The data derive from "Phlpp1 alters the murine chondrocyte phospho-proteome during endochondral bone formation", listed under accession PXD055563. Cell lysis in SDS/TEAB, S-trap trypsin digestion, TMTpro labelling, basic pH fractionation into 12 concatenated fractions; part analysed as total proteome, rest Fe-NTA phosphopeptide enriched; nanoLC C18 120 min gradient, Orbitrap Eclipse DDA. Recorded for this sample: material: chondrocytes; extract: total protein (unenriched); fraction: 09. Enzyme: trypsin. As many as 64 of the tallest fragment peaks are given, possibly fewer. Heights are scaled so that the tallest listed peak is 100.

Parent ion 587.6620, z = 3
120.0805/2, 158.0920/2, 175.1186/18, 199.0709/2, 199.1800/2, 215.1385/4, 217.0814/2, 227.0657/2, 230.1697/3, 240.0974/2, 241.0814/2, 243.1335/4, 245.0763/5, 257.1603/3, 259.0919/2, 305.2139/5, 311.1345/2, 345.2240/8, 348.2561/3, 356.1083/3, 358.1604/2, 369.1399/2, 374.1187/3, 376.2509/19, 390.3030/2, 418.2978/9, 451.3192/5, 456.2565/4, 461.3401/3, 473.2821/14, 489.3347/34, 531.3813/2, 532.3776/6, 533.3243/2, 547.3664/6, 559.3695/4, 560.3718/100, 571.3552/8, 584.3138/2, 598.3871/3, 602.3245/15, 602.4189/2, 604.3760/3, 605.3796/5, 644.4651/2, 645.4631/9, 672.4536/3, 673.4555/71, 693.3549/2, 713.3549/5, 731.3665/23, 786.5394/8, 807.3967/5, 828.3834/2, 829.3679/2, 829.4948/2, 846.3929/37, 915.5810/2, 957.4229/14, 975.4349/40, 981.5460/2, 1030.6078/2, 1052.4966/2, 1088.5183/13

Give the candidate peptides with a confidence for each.
[TMTpro]-ALALLEDEEQAVR (confidence 99%)

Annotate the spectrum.
- 175.1186: y1
- 345.2240: y3
- 473.2821: y4
- 602.3245: y5
- 731.3665: y6
- 846.3929: y7
- 975.4349: y8
- 1088.5183: y9
- 376.2509: b1
- 489.3347: b2
- 560.3718: b3
- 673.4555: b4
- 786.5394: b5
- 915.5810: b6
- 1030.6078: b7
- 158.0920: y1-NH3
- 257.1603: y2-NH3
- 456.2565: y4-NH3
- 584.3138: y5-H2O
- 713.3549: y6-H2O
- 828.3834: y7-H2O
- 829.3679: y7-NH3
- 957.4229: y8-H2O
- 348.2561: a1
- 461.3401: a2
- 532.3776: a3
- 645.4631: a4
- 215.1385: internal LE-CO
- 217.0814: internal ED-CO
- 227.0657: internal ED-H2O
- 241.0814: internal EE-H2O
- 243.1335: internal LE
- 245.0763: internal ED
- 259.0919: internal EE
- 356.1083: internal EDE-H2O
- 358.1604: internal LED
- 374.1187: internal EDE
- 305.2139: whole tag

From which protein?
Extended synaptotagmin-2 (Esyt2, Q3TZZ7), residues 87 to 99.

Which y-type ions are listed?
y1, y3, y4, y5, y6, y7, y8 and y9.

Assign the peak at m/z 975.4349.
That's y8 at m/z 975.4349, in other words the last 8 residues (EDEEQAVR), charge 1+.